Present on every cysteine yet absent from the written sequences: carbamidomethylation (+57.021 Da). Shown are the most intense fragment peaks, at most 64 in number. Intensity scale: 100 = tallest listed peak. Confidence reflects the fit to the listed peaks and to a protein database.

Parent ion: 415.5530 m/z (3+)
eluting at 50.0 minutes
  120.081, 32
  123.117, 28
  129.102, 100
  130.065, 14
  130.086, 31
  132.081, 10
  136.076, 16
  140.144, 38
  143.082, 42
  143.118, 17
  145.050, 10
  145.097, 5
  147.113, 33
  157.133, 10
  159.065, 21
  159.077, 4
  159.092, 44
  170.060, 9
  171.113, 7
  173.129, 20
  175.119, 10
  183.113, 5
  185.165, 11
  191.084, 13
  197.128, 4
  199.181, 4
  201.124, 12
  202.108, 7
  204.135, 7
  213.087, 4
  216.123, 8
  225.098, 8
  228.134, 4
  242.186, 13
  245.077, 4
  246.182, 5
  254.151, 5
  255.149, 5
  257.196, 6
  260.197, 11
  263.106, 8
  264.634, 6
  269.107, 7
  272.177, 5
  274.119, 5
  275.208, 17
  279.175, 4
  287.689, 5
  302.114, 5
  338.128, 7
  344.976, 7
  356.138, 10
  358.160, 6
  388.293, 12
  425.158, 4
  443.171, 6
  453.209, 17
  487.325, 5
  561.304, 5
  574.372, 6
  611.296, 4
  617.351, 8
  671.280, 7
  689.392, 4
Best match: SMHSLDWLKK 50% or SMHSLDWIKK 50%
Fragment assignments (top candidate): 129.102: y1-18 | 130.086: y1-17 | 147.113: y1 | 159.092: imm(W) | 191.084: a2 | 213.087: b4-18^2 | 257.196: y2-18 | 275.208: y2 | 279.175: y4-17^2 | 287.689: y4^2 | 338.128: b3-18 | 356.138: b3 | 388.293: y3 | 425.158: b4-18 | 443.171: b4 | 453.209: internal HSLD | 574.372: y4 | 671.280: b6 | 689.392: y5

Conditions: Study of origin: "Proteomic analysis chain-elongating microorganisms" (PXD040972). Sample conditions: organism: Clostridium kluyveri-dominated enrichment culture; material: cell pellet; medium: mineral medium. Protease: trypsin. Instrument and fragmentation method: Q Exactive, HCD.